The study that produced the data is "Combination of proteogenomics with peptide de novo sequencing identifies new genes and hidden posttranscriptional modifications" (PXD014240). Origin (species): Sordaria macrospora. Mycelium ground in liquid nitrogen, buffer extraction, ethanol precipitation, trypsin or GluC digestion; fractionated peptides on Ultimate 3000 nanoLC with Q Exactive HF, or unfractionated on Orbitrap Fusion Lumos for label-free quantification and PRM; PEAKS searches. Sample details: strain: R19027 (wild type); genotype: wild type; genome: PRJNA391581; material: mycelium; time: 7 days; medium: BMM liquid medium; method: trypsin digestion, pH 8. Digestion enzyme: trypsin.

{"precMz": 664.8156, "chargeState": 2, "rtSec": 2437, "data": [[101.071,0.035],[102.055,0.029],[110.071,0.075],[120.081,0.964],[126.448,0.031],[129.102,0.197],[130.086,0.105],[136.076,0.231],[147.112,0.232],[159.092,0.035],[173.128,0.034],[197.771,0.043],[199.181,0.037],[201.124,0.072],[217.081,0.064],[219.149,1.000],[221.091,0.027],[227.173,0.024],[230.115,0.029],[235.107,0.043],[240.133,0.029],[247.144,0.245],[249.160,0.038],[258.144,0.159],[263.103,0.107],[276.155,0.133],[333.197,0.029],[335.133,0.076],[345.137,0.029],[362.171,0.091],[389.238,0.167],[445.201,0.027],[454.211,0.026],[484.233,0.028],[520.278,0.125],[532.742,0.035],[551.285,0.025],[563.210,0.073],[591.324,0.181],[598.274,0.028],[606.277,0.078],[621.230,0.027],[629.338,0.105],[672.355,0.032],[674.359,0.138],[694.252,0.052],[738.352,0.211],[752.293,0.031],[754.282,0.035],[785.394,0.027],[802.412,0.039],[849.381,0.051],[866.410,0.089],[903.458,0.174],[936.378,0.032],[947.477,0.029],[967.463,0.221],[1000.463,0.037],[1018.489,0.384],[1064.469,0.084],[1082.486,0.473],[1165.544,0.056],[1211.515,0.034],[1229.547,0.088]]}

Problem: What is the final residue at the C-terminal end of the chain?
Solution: Lysine (K)

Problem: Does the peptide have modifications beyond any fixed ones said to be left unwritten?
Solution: Yes. Mods: oxidation on M6.

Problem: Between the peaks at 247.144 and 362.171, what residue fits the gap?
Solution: The step is 115.027; aspartate (D) has residue mass 115.027 and matches it.

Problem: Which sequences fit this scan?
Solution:
* VFDTQM(ox)AMIEK (almost certain, 99%)

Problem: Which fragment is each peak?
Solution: Q immonium (101.071); E immonium (102.055); F immonium (120.081); y(1)-18 (129.102); y(1)-17 (130.086); y(1) (147.112); internal-DT (217.081); a(2) (219.149); internal-TQ (230.115); internal-FD-28 (235.107); b(2) (247.144); y(2)-18 (258.144); internal-FD (263.103); y(2) (276.155); b(3) (362.171); y(3) (389.238); y(8)^2 (484.233); y(4) (520.278); y(9)-18^2 (532.742); y(10)-18^2 (606.277); y(6)-64 (674.359); y(6) (738.352); y(7)-64 (802.412); y(7)-17 (849.381); y(7) (866.410); y(8)-64 (903.458); y(8) (967.463); y(9)-64 (1018.489); y(9)-18 (1064.469); y(9) (1082.486); y(10) (1229.547)